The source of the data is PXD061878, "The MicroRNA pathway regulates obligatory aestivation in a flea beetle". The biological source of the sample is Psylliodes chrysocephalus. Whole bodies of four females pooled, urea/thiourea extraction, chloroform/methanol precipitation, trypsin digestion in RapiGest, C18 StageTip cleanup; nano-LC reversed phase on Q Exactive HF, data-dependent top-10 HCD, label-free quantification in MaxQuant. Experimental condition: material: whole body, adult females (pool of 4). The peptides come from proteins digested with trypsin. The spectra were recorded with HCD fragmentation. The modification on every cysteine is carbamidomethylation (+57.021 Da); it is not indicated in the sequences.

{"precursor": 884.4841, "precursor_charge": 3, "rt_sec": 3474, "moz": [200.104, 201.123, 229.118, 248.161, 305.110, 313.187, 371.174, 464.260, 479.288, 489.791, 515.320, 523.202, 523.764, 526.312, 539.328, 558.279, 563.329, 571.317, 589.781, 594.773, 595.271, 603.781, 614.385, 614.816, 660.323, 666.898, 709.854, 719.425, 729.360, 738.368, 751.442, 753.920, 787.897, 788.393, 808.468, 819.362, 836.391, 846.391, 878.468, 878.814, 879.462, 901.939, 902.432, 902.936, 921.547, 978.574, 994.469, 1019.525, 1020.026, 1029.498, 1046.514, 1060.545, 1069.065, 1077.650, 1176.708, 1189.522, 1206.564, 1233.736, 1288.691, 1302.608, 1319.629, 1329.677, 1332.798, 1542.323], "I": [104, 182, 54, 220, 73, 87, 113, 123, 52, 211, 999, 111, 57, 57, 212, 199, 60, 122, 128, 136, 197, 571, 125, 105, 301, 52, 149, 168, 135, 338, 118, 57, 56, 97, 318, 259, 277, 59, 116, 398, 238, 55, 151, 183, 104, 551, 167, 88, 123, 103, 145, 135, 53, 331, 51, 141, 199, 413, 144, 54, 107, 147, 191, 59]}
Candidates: {"QALEGHAEPICIVGVVGIGHVPGITK": "high"}
Modifications: only the fixed ones | Formula: C118H195N33O34S | Matched intensity: 77% | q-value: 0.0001 | Species: Psylliodes chrysocephalus
Peak assignments: 200.104 -> b2+ | 201.123 -> y4-NH3++ | 248.161 -> y2+ | 313.187 -> b3+ | 371.174 -> int. PIC | 489.791 -> y10++ | 515.320 -> y5+ | 523.764 -> b10++ | 539.328 -> y11++ | 594.773 -> b11-H2O++ | 595.271 -> b11-NH3++ | 603.781 -> b11++ | 614.385 -> y6+ | 660.323 -> b12++ | 666.898 -> y14++ | 709.854 -> b13++ | 729.360 -> b14-H2O++ | 738.368 -> b14++ | 751.442 -> y7+ | 787.897 -> b15++ | 788.393 -> b15++ M+1 | 808.468 -> y8+ | 819.362 -> b8-NH3+ | 836.391 -> b8+ | 878.468 -> prec-H2O+++ | 878.814 -> prec-NH3+++ | 921.547 -> y9+ | 978.574 -> y10+ | 1019.525 -> b20++ | 1020.026 -> b20++ M+1 | 1029.498 -> b10-NH3+ | 1046.514 -> b10+ | 1060.545 -> b21-NH3++ | 1069.065 -> b21++ | 1077.650 -> y11+ | 1176.708 -> y12+ | 1189.522 -> b11-NH3+ | 1206.564 -> b11+ | 1233.736 -> y13+ | 1302.608 -> b12-NH3+ | 1319.629 -> b12+ | 1332.798 -> y14+